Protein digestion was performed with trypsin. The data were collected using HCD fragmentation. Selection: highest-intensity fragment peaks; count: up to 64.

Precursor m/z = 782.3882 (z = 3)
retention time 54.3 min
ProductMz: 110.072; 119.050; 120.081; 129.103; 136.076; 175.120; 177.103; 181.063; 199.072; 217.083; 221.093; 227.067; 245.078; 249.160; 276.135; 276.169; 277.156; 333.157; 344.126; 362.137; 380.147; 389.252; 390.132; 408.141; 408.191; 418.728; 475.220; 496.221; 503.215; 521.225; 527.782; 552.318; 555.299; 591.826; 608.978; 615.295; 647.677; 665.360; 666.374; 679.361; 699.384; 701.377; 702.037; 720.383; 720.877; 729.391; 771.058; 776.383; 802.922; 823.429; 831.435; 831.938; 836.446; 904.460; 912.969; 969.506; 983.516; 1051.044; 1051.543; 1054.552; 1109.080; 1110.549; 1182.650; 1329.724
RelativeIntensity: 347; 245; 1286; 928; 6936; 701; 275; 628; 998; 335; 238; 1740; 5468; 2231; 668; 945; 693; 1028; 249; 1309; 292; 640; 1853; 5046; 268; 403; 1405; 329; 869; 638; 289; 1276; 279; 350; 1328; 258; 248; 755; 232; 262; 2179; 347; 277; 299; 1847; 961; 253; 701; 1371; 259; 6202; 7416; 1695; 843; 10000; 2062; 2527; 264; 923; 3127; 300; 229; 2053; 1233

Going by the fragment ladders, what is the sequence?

For precursor m/z 782.3882 and charge 3+: neutral mass 2344.143 Da.

y ions: C-terminus first, starting mass water plus a proton (19.018):
y1 175.120: +156.102 = R
y2 276.169: +101.049 = T
y3 389.252: +113.083 = L/I
y4 552.318: +163.066 = Y
y5 699.384: +147.066 = F
y6 836.446: +137.062 = H
y7 983.516: +147.070 = F
y8 1054.552: +71.036 = A
y9 1182.650: +128.098 = K
y10 1329.724: +147.074 = F
End of the y ladder to MH+: 1015.43 = a stretch of undetermined residues

b-ion ladder, read starting at the N-terminus, from a single proton (1.007):
b2 245.078: +244.071 = possibly D + E, or M(+15.99) + P (order not shown)
b3 408.141: +163.063 = Y
b4 521.225: +113.084 = L/I

Joining the ladders at b 521.225 and y 1329.724: 495.21 = a stretch of undetermined residues

Sequence with mass gaps: [gap 244.071]YL[gap 495.21]FKAFHFYLTR. L stands for leucine or isoleucine, which have the same mass.

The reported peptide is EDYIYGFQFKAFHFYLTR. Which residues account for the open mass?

The gap of 244.071 is ED, calculated 244.070.
The gap of 495.21 is YGFQ, calculated 495.212.
Its calculated mass is 2344.132 Da, and the precursor gives 2344.143.

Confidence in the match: 0.99
Explained peaks: [(912.969, "y14 2+"), (831.938, "y13 2+ isotope"), (136.076, "imm. Y"), (831.435, "y13 2+"), (245.078, "b2"), (408.141, "b3"), (1054.552, "y8"), (983.516, "y7"), (249.160, "YI-CO internal"), (699.384, "y5"), (969.506, "y15 2+"), (1182.650, "y9"), (390.132, "b3-H2O"), (720.877, "y11-NH3 2+"), (227.067, "b2-H2O"), (836.446, "y6"), (802.922, "y12 2+"), (120.081, "imm. F"), (552.318, "y4"), (1329.724, "y10"), (333.157, "GFQ internal"), (729.391, "y11 2+"), (276.169, "y2"), (503.215, "b4-H2O"), (904.460, "y14-NH3 2+"), (665.360, "y10 2+"), (776.383, "precursor-H2O 3+"), (175.120, "y1"), (277.156, "YI internal"), (276.135, "FQ internal"), (389.252, "y3"), (521.225, "b4"), (418.728, "y6 2+"), (591.826, "y9 2+"), (110.072, "imm. H"), (217.083, "a2"), (496.221, "YGFQ internal"), (720.383, "y11-H2O 2+"), (380.147, "a3"), (527.782, "y8 2+"), (1051.044, "y16 2+"), (221.093, "YG internal")]